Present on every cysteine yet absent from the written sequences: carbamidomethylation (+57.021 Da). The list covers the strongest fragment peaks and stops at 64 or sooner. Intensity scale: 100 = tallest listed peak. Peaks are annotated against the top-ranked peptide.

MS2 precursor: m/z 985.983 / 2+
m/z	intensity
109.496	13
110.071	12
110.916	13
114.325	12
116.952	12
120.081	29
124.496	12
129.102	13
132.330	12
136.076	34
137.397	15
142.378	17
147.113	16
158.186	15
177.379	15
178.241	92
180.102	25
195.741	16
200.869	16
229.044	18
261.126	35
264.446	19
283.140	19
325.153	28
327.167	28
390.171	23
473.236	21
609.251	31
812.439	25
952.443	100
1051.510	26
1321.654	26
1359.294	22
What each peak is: 147.11 = y1 +K; 609.25 = y5; 952.44 = y8 +PFV; 1051.51 = y9 +V; 1321.65 = y12 +GNV; 261.13 = b2 +LM(ox); 390.17 = b3 +E; 129.10 = y1-H2O; 473.24 = b4-CH4SO; 120.08 = imm. F
Peptide matches:
- LM(ox)EFLGNVVPFVSEMDK (90%)
PTMs: oxidation on M2; Chemical formula: C89H139N19O27S2; Monoisotopic mass: 1969.9529 Da; Observed mass: 1969.951 Da; Order taken from the database: L1-M2, F4-L5, G6-V8, P10-V12, S13-D16

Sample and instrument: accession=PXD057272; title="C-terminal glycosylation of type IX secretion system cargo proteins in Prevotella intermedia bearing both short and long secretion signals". Sample from Prevotella intermedia ATCC 25611 = DSM 20706. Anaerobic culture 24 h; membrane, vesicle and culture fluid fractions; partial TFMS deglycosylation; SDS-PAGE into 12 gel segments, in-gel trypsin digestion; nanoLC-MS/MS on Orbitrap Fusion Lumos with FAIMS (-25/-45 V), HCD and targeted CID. Recorded for this sample: strain: ATCC 25611; medium: brain-heart infusion and tryptic soy broth with hemin, vitamin K and cysteine; time: 24 h growth. The digesting enzyme was trypsin. The data come from Orbitrap Fusion Lumos.